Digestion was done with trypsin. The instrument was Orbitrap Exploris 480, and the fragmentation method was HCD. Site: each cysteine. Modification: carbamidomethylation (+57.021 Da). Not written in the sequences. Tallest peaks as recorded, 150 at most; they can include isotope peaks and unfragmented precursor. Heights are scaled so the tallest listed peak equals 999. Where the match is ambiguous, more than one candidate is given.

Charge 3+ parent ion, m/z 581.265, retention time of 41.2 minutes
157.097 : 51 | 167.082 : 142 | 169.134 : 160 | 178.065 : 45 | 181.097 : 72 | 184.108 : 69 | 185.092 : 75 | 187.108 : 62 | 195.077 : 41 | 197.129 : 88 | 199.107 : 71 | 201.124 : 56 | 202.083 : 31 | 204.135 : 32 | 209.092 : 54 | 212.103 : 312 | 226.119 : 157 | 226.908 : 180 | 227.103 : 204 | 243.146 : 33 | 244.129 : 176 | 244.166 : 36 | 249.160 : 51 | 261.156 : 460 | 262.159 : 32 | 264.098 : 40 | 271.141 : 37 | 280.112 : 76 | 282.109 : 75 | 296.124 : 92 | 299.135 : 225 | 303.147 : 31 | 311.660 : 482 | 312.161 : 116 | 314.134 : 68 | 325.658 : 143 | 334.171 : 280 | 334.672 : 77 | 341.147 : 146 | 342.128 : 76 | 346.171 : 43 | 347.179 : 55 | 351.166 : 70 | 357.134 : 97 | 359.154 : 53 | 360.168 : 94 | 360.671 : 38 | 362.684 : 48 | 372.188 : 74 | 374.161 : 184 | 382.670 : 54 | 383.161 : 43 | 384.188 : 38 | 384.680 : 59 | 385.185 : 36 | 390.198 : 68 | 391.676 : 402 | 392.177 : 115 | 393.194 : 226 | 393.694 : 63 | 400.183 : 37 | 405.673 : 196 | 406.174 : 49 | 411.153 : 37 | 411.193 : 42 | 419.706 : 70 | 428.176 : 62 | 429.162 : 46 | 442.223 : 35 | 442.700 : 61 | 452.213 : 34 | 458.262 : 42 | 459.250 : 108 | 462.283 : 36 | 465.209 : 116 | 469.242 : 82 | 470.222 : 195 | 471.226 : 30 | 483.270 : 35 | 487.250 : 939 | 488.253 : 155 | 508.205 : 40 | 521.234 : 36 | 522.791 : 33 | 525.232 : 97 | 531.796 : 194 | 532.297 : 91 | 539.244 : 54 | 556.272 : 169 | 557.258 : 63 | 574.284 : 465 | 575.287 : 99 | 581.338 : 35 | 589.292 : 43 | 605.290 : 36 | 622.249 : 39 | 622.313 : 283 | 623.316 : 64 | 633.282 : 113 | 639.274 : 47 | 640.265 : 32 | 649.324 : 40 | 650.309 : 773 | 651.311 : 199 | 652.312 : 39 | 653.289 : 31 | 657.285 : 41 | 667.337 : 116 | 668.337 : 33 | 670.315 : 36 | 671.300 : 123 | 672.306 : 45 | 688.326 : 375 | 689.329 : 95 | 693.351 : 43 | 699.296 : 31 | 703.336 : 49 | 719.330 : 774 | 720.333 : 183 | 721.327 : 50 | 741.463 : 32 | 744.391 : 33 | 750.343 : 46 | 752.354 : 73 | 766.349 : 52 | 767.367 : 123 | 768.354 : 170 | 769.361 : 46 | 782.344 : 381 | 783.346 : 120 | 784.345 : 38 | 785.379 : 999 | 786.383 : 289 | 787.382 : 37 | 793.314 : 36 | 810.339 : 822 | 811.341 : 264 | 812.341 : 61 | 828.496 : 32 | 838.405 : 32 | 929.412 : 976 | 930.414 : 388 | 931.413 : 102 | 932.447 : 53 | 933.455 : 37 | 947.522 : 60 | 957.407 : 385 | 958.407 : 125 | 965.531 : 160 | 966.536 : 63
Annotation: 785.379: y7, 929.412: a7, 810.339: b6, 650.309: b5, 574.284: y5, 261.156: y2, 930.414: a7 iso1, 957.407: b7, 782.344: a6, 688.326: y6, 212.103: int PN, 786.383: y7 iso1, 622.313: a5, 811.341: b6 iso1, 393.194: y7++, 299.135: int PNS, 227.103: int PE, 651.311: b5 iso1, 405.673: b6++, 470.222: b4-NH3, 374.161: b3, 244.129: b4++, 768.354: y7-NH3, 556.272: y5-H2O, 341.147: int PEN, 325.658: b5++, 167.082: int SP-H2O, 958.407: b7 iso1, 671.300: y6-NH3, 767.367: y7-H2O, 783.346: a6 iso1, 633.282: b5-NH3, 931.413: a7 iso2, 575.287: y5 iso1, 525.232: int PNSPE, 357.134: b3-NH3, 689.329: y6 iso1, 296.124: int SPE-H2O, 469.242: y4-H2O, 185.092: int SP, 372.188: y3-H2O, 199.107: int PE-CO, 184.108: int PN-CO, 390.198: y3, 314.134: int SPE, 623.316: a5 iso1, 557.258: y5-NH3, 393.694: y7++ iso1, 428.176: int NSPE, 812.341: b6 iso2, 384.680: y7-NH3++, 209.092: int PE-H2O, 932.447: y8, 157.097: int SP-CO, 406.174: b6++ iso1, 639.274: int PNSPEN, 769.361: y7-NH3 iso1, 672.306: y6-NH3 iso1, 652.312: b5 iso2, 784.345: a6 iso2, 384.188: y7-H2O++, 787.382: y7 iso2, 933.455: y8 iso1, 670.315: y6-H2O, 385.185: y7-NH3++ iso1, 793.314: b6-NH3, 243.146: y2-H2O, 262.159: y2 iso1, 202.083: int NS, 471.226: b4-NH3 iso1
First choice: CGRLYCFPNSPENK
Match confidence: very high
Alternatives: none close
Mods: only the fixed ones
Stretches of unproven order: C1-R3, S10-P11, N13-K14